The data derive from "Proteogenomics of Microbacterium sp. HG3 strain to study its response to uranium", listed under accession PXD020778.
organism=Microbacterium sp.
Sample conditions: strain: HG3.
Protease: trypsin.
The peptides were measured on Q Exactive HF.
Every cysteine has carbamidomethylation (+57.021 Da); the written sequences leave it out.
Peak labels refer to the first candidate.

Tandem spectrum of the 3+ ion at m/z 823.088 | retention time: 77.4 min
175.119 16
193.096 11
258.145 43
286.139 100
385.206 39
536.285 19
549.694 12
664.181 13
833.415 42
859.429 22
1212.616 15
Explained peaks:
175.119 y1 +R
536.285 y4 +PYT
833.415 y7 +PAE
1212.616 y10 +LHE
286.139 b3 +DGL
385.206 b4 +V
258.145 a3
Top hit: DGLVVESGTVAQVLHEPAEPYTR
Probability correct: 90%
Chemical formula: C108H171N29O37 | Share of listed intensity explained: 82% | Backbone bonds with an ion: 6 of 22 | Residues whose order the peaks leave open: D1-L3, V5-V13, L14-E16, P17-E19, P20-T22